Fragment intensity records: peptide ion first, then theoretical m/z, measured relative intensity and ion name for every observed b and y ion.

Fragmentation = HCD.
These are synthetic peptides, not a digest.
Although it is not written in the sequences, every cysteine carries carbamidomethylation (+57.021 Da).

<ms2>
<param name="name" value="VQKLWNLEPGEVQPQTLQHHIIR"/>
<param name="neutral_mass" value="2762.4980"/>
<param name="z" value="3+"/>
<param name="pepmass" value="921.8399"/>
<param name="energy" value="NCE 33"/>
<peak_mz>175.119 228.134 288.203 338.206 356.229 401.287 458.777 469.313 509.301 538.346 621.857 655.393 675.405 685.886 735.420 769.436 803.464 828.452 876.979 882.520 916.548 941.500 998.042 1011.562 1017.595 1055.064 1145.654 1148.103 1204.645 1242.707 1268.693 1294.679 1370.765 1393.747 1469.833 1521.806 1752.950</peak_mz>
<intensity>14 34 9 2 8 8 3 28 4 20 40 11 20 2 4 4 16 3 49 5 11 8 3 12 19 5 8 6 5 100 4 7 14 4 4 4 12</intensity>
<annotation>"y1" "b2" "y2" "y5^2" "b3" "y3" "y7^2" "b4" "y8^2" "y4" "y10^2" "b5" "y5" "y11^2" "y12^2" "b6" "y6" "y14^2" "y15^2" "b7" "y7" "y16^2" "y17^2" "b8" "y8" "y18^2" "y9" "y19^2" "y20^2" "y10" "y21^2" "b11" "y11" "b12" "y12" "b13" "y15"</annotation>
</ms2>

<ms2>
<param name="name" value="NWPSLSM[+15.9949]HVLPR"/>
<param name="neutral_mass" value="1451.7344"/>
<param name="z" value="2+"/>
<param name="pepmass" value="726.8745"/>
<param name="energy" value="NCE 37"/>
<peak_mz>175.119 272.172 301.130 385.256 528.287 576.813 621.383 768.419 855.451 968.535 1055.567 1152.619</peak_mz>
<intensity>100 90 14 42 17 54 19 21 34 19 16 69</intensity>
<annotation>"y1" "y2" "b2" "y3" "y9^2" "y10^2" "y5" "y6" "y7" "y8" "y9" "y10"</annotation>
</ms2>

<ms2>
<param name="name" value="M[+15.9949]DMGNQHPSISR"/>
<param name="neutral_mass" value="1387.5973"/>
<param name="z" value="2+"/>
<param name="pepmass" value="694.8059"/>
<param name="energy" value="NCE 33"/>
<peak_mz>175.119 262.151 263.070 348.693 375.235 394.110 451.132 462.267 469.744 498.254 559.320 563.775 565.174 621.288 693.233 696.379 824.437 830.292 938.480 995.502 1126.542 1241.569</peak_mz>
<intensity>9 12 17 2 4 10 2 7 2 7 100 26 3 4 4 26 9 9 5 17 5 3</intensity>
<annotation>"y1" "y2" "b2" "y6^2" "y3" "b3" "b4" "y4" "y8^2" "y9^2" "y5" "y10^2" "b5" "y11^2" "b6" "y6" "y7" "b7" "y8" "y9" "y10" "y11"</annotation>
</ms2>

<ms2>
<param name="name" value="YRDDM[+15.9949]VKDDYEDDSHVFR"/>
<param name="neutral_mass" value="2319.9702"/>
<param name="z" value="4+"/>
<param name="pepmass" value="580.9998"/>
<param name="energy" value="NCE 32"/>
<peak_mz>175.119 279.661 322.187 323.177 380.690 421.256 435.199 438.204 502.725 520.229 550.226 558.315 577.743 584.257 629.600 634.248 641.770 645.347 659.274 697.261 699.284 760.374 763.331 781.309 796.329 838.823 875.401 882.339 924.424 1004.443</peak_mz>
<intensity>28 56 49 90 26 100 11 7 13 28 36 30 27 24 7 7 12 27 7 33 46 15 28 23 35 24 27 6 9 14</intensity>
<annotation>"y1" "y4^2" "y2" "y5^2" "y6^2" "y3" "b3" "y7^2" "y8^2" "b8^2" "b4" "y4" "b9^2" "y9^2" "y15^3" "b15^3" "y10^2" "y5" "b10^2" "b5" "y11^2" "y6" "y12^2" "b12^2" "b6" "b13^2" "y7" "b14^2" "b7" "y8"</annotation>
</ms2>

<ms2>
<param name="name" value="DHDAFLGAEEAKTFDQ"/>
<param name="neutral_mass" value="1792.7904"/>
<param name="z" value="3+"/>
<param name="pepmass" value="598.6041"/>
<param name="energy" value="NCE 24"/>
<peak_mz>147.076 253.093 262.103 350.158 368.120 378.669 409.172 414.188 439.157 478.709 484.222 510.219 543.230 548.251 586.226 638.314 642.796 693.320 699.310 709.352 756.331 766.854 824.368 827.368 838.394 956.411 967.437 1038.474 1085.453 1095.495 1156.491</peak_mz>
<intensity>58 11 19 6 8 25 3 26 16 17 5 6 8 2 56 27 5 15 53 49 80 12 100 65 40 26 20 2 7 6 7</intensity>
<annotation>"y1" "b2" "y2" "b6^2" "b3" "b7^2" "y3" "b8^2" "b4" "b9^2" "y8^2" "y4" "b10^2" "y10^2" "b5" "y5" "b12^2" "b13^2" "b6" "y6" "b7" "b14^2" "b15^2" "b8" "y7" "b9" "y8" "y9" "b10" "y10" "b11"</annotation>
</ms2>